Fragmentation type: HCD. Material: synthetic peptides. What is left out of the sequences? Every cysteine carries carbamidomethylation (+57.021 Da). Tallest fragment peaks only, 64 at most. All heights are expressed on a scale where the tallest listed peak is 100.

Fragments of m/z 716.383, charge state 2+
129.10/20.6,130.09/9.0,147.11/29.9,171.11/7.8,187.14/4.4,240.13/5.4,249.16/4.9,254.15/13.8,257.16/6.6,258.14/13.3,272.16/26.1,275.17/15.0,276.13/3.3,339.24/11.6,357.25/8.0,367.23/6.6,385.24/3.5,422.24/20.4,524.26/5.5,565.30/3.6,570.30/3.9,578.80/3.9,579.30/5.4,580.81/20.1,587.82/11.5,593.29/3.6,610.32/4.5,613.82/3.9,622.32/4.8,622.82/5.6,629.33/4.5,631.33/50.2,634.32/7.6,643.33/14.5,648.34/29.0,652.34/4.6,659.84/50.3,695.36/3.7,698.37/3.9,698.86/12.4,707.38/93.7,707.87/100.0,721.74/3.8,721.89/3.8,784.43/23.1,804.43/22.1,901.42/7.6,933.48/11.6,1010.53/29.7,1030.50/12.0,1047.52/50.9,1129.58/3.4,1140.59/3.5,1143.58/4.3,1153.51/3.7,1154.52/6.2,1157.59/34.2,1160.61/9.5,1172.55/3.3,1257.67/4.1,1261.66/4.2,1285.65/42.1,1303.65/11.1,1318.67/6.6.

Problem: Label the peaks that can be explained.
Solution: 147.11 -> y1+ +K; 275.17 -> y2+ +Q; 422.24 -> y3+ +F; 648.34 -> y5+ +PE; 804.43 -> y6+ +R; 933.48 -> y7+ +E; 1047.52 -> y8+ +N; 524.26 -> y8++; 1160.61 -> y9+ +I; 580.81 -> y9++; 1261.66 -> y10+ +T; 631.33 -> y10++; 1318.67 -> y11+ +G; 659.84 -> y11++; 171.11 -> b2+ +LG; 272.16 -> b3+ +T; 385.24 -> b4+ +I; 784.43 -> b7+ +NER; 1010.53 -> b9+ +PE; 1157.59 -> b10+ +F; 579.30 -> b10++; 1285.65 -> b11+ +Q; 643.33 -> b11++; 129.10 -> y1-H2O+; 130.09 -> y1-NH3+; 257.16 -> y2-H2O+; 258.14 -> y2-NH3+; 1030.50 -> y8-NH3+; 1143.58 -> y9-NH3+; 622.32 -> y10-H2O++; 622.82 -> y10-NH3++; 254.15 -> b3-H2O+; 367.23 -> b4-H2O+; 610.32 -> b6-H2O+; 570.30 -> b10-H2O++; 634.32 -> b11-H2O++; 357.25 -> a4+; 707.38 -> prec-H2O++; 707.87 -> prec-NH3++; 276.13 -> int(FQ)

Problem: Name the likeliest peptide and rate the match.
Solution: LGTINERPEFQK [high]